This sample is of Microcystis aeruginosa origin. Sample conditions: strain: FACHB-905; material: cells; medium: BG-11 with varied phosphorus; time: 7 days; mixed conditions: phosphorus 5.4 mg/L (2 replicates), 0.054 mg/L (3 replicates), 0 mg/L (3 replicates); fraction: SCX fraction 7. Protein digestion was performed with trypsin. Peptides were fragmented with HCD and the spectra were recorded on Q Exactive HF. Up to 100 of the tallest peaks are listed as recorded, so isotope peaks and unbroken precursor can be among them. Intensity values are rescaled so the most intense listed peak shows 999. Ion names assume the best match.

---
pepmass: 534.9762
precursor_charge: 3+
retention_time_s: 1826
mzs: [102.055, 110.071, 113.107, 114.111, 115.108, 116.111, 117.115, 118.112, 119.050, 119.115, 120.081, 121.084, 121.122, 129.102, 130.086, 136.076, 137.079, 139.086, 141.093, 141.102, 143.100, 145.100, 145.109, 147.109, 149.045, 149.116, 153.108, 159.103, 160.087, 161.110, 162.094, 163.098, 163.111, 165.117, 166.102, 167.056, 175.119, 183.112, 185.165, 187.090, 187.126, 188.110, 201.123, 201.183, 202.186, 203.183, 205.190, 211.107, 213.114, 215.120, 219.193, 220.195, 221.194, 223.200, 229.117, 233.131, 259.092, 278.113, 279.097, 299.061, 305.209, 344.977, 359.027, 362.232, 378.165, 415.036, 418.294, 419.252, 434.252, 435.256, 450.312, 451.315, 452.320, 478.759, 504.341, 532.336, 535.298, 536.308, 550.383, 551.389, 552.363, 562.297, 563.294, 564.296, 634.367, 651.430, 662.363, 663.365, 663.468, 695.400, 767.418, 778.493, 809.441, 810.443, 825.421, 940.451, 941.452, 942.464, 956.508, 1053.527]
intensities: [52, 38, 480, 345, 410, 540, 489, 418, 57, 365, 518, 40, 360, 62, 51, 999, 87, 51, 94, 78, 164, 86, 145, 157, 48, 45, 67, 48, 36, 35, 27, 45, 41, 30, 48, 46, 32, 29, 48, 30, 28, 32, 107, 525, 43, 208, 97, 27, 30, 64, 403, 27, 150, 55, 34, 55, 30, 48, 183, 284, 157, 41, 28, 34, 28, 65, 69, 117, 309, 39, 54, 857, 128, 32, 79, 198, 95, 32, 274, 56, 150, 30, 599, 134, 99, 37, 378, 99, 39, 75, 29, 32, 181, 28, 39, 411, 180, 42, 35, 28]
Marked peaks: y1 +K[iTRAQ8plex] = 451.315 | y2 +V = 550.383 | y3 +L = 663.468 | y4 +D = 778.493 | b1 +[iTRAQ8plex]-E = 434.252 | b2 +E = 563.294 | b3 +V = 662.363 | b4 +Y = 825.421 | b5 +D = 940.451 | b6 +L = 1053.527 | a3 = 634.367 | EV-CO internal = 201.123 | EV-H2O internal = 211.107 | EV internal = 229.117 | YD internal = 279.097 | VYD internal = 378.165 | imm. E = 102.055 | imm. Y = 136.076 | intact tag = 305.209 | tag reporter = 113.107 | tag reporter = 114.111 | tag reporter = 115.108 | tag reporter = 116.111 | tag reporter = 117.115 | tag reporter = 118.112 | tag reporter = 119.115 | tag reporter = 121.122 | imm. Y iso1 = 137.079 | b1 iso1 = 435.256 | y1 iso1 = 452.320 | y2 iso1 = 551.389 | b2 iso1 = 564.296 | b3 iso1 = 663.365 | b5 iso1 = 941.452 | b5 iso2 = 942.464
Proposed peptide: [iTRAQ8plex]-EEVYDLVK[iTRAQ8plex] (very strong)
Modifications: an iTRAQ 8-plex tag on the N-terminus and an iTRAQ 8-plex tag on K8 | Molecular formula: C59[13C]14H119N15[15N]2O22 | Matched intensity: 61% | Cleavages seen: 7 of 7 | Protein: Sulfite reductase [ferredoxin] (sir, B0JW71) | Protein's organism: Microcystis aeruginosa